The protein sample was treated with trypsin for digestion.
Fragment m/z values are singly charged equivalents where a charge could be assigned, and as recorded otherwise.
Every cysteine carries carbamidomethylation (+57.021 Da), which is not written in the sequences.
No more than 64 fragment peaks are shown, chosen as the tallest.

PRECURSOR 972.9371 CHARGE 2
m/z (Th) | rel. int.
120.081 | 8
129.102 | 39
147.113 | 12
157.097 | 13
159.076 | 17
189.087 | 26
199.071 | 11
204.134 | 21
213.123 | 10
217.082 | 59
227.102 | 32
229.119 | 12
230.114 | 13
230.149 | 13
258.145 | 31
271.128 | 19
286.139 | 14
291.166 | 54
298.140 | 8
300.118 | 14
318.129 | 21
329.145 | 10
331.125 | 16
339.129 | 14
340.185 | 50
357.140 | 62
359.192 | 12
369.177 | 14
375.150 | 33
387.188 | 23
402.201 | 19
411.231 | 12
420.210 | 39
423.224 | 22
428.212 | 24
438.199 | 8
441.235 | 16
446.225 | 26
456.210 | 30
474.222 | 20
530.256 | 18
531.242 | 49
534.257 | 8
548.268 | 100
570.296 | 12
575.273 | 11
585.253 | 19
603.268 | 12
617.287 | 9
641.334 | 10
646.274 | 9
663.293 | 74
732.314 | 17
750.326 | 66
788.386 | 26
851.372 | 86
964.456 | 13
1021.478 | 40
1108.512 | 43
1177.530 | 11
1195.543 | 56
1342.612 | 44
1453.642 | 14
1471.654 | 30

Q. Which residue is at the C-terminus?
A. Lysine, symbol K.

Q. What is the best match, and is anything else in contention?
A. SETGVEFSSGITSN[+0.9840]QESGK 99%

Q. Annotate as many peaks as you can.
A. 120.081 Imm-F, 129.102 y1-H2O, 147.113 y1, 157.097 int. GV, 159.076 int. TG, 189.087 a2, 199.071 b2-H2O, 204.134 y2, 217.082 b2, 229.119 int. VE, 258.145 int. TGV, 286.139 int. GVE, 291.166 y3, 300.118 b3-H2O, 318.129 b3, 331.125 int. SN[+0.9840]Q, 357.140 b4-H2O, 359.192 int. SGIT, 375.150 b4, 387.188 int. ETGV, 402.201 y4-H2O, 420.210 y4, 446.225 a5, 456.210 b5-H2O, 474.222 b5, 530.256 y5-H2O, 531.242 y5-NH3, 548.268 y5, 585.253 b6-H2O, 603.268 b6, 646.274 y6-NH3, 663.293 y6, 732.314 b7-H2O, 750.326 b7, 851.372 y8, 964.456 y9, 1021.478 y10, 1108.512 y11, 1177.530 b12-H2O, 1195.543 b12, 1342.612 y13, 1453.642 y14-H2O, 1471.654 y14

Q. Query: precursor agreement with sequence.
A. Calculation gives m/z 972.9371, hence an error of 0.0 ppm.